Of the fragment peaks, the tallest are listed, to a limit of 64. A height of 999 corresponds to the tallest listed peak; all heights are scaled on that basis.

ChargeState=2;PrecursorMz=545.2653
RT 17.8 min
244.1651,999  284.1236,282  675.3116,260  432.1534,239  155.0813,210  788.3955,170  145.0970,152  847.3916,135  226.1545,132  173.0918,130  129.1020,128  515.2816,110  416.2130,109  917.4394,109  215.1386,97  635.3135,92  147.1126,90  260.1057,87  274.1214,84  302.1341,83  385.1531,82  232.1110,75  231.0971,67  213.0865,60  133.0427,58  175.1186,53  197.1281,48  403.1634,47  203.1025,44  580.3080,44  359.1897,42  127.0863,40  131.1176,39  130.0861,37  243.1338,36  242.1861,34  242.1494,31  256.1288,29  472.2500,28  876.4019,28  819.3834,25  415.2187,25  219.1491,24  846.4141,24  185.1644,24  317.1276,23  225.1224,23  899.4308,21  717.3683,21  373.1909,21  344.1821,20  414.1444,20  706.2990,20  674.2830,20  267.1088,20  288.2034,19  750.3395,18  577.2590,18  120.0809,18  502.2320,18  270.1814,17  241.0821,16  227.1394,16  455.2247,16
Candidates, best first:
1) ATEIC[Carbamidomethyl]VGDPK [99%]
Monoisotopic mass: 1088.5172 Da
Error: -1.1 ppm
Matched intensity: 82%
Cleavages seen: 8 of 9
Protein: Granzyme H (GZMH, P20718)
Residues: 183-192
Ions assigned: 147.1126 is y1, 244.1651 is y2, 359.1897 is y3, 416.2130 is y4, 515.2816 is y5, 675.3116 is y6, 788.3955 is y7, 917.4394 is y8, 173.0918 is b2, 302.1341 is b3, 415.2187 is b4, 129.1020 is y1-18, 130.0861 is y1-17, 226.1545 is y2-18, 227.1394 is y2-17, 899.4308 is y8-18, 155.0813 is b2-18, 284.1236 is b3-18, 145.0970 is a2, 203.1025 is int(TE-28), 213.0865 is int(DP), 215.1386 is int(EI-28), 225.1224 is int(EI-18), 231.0971 is int(TE), 232.1110 is int(C[Carbamidomethyl]V-28), 243.1338 is int(EI), 260.1057 is int(C[Carbamidomethyl]V), 274.1214 is int(IC[Carbamidomethyl]), 317.1276 is int(C[Carbamidomethyl]VG), 344.1821 is int(TEI), 373.1909 is int(IC[Carbamidomethyl]V), 385.1531 is int(EIC[Carbamidomethyl]-18), 403.1634 is int(EIC[Carbamidomethyl]), 432.1534 is int(C[Carbamidomethyl]VGD), 502.2320 is int(EIC[Carbamidomethyl]V), 133.0427 is C(cam) immonium

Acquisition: In terms of species, the sample is from Homo sapiens. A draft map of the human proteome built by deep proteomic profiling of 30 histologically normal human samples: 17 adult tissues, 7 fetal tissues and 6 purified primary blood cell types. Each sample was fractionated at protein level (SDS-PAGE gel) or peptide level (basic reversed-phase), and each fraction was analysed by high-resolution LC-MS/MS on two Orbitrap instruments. Sample details: clinical group: histologically normal; time: adult; material: natural killer cells; extract: basic reversed-phase peptide fractionation; method: basic reversed-phase fractionation, LTQ Orbitrap Elite; fraction: 15. Protein cleavage by trypsin. Fragmented using HCD.